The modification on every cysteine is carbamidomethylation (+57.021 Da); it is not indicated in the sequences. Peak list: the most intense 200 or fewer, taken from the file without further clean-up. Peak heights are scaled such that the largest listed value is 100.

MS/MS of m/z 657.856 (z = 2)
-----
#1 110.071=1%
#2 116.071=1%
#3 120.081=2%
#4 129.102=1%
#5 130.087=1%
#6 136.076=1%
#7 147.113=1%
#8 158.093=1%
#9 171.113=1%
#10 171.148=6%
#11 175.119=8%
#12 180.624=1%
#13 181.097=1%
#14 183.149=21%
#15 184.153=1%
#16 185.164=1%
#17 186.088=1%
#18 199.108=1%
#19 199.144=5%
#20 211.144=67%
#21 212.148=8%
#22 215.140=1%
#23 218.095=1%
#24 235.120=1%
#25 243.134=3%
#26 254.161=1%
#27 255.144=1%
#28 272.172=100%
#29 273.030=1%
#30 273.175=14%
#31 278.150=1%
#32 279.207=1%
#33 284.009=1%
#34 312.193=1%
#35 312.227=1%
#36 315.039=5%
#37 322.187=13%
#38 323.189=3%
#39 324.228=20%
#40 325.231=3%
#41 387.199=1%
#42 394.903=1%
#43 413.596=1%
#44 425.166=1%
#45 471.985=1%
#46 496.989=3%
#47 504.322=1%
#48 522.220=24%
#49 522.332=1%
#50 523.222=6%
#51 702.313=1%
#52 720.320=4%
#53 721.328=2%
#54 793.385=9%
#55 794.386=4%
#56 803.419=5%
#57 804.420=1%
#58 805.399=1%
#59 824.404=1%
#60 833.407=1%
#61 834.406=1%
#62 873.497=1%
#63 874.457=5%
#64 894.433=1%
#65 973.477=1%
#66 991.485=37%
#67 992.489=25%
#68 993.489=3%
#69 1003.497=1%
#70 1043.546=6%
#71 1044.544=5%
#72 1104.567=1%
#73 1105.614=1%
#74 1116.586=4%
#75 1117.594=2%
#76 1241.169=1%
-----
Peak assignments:
175.12  y1 +R
272.17  y2 +P
387.20  y3 +D
793.39  y7
894.43  y8 +T
991.49  y9 +P
1104.57  y10 +I
211.14  b2 +PL
324.23  b3 +I
522.33  b5 +PT
1043.55  b10
158.09  y1-17
254.16  y2-18
255.14  y2-17
973.48  y9-18
504.32  b5-18
183.15  a2
171.11  PT-28 internal
181.10  PT-18 internal
199.11  PT internal
312.19  IPT internal
425.17  PPDD internal
522.22  PPPDD internal
184.15  a2 M+1
212.15  b2 M+1
273.18  y2 M+1
325.23  b3 M+1
523.22  PPPDD internal M+1
794.39  y7 M+1
992.49  y9 M+1
993.49  y9 M+2
1044.54  b10 M+1
ID: PLIPTPPPDDPR 99%
Monoisotopic mass: 1313.6980 Da; Explained intensity: 81%; Protein's organism: Homo sapiens; Neutral mass: 1313.697 Da

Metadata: Sample species: Homo sapiens. Fragmentation method: HCD.